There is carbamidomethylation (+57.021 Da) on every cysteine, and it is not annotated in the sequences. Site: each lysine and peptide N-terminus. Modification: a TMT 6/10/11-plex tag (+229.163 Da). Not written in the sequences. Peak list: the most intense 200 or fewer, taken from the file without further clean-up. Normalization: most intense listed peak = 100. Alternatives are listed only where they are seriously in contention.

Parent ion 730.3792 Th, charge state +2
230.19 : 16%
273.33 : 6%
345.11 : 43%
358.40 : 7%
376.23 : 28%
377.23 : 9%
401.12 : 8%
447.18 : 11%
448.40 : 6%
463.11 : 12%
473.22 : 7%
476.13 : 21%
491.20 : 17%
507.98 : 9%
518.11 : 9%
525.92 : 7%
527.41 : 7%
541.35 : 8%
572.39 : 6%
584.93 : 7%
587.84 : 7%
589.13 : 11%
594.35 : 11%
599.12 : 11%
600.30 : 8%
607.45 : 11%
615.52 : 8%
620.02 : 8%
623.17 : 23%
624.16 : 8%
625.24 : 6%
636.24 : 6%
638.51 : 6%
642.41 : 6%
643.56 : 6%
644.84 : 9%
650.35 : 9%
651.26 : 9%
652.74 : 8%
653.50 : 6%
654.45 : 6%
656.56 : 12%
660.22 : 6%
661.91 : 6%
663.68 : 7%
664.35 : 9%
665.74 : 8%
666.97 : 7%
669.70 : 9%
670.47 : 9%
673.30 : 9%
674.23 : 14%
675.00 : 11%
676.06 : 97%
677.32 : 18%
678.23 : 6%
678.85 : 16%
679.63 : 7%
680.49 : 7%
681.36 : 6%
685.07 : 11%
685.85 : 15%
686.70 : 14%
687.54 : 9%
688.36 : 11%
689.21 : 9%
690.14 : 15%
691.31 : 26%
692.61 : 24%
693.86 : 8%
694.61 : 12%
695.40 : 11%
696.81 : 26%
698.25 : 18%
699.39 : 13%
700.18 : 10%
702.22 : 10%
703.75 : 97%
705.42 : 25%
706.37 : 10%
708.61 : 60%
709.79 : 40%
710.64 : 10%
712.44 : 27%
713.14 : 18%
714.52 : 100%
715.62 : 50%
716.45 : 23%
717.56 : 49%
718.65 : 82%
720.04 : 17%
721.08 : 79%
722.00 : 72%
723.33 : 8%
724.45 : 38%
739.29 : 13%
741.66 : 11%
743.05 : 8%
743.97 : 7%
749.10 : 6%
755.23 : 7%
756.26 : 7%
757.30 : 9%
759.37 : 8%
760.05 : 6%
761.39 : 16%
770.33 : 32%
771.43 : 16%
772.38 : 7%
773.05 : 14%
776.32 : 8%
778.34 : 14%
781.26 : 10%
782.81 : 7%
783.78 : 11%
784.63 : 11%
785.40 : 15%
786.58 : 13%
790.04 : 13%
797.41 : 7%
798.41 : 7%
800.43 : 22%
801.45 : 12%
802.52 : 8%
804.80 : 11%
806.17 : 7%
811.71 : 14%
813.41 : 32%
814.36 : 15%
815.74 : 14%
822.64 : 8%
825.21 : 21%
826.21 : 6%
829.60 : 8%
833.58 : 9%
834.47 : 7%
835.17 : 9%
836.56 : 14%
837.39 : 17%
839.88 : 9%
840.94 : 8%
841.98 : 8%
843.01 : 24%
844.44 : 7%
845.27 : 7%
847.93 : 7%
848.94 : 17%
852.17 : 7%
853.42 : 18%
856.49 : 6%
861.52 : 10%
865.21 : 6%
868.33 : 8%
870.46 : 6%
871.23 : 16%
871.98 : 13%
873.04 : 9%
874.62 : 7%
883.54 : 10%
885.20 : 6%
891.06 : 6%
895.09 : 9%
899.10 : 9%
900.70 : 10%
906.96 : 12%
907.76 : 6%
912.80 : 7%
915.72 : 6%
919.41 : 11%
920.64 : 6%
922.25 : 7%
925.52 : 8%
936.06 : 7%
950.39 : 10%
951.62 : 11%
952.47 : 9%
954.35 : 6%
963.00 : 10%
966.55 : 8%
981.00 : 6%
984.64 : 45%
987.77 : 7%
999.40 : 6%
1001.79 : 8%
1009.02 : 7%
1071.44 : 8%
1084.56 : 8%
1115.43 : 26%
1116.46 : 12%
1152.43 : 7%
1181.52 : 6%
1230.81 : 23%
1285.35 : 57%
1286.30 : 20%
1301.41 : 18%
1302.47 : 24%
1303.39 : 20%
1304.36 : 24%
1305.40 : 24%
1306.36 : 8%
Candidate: DMFFTLSVDR
Confidence: firm, 98%
Modifications: only the fixed ones
Precursor error: +4.0 ppm
Bonds covered: 7 of 9
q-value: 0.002
Protein match: Polyisoprenoid diphosphate/phosphate phosphohydrolase PLPP6 (Plpp6, Q9D4F2)
Neutral mass: 1458.744 Da
Fragment assignments: 345.11 b1; 476.13 b2 or y4; 589.13 y5; 623.17 b3; 624.16 b3 13C; 690.14 y6; 721.08 precursor-18^2; 770.33 b4; 771.43 b4 13C; 837.39 y7; 853.42 b5-18; 871.23 b5; 984.64 y8; 1071.44 b7; 1115.43 y9; 1116.46 y9 13C; 1285.35 b9; 1286.30 b9 13C

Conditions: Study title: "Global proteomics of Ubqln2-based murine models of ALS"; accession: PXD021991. Species listed for the study: Homo sapiens and Mus musculus. Experimental condition: material: hippocampus; tmt channels: Ubqln2 knockout and wild type littermates mixed; method: TMT10-plex SPS-MS3, Orbitrap Fusion; fraction: 1. The proteins had been digested by trypsin. The fragments were produced by CID. Fragment masses are of low resolution, good to about 0.5 m/z.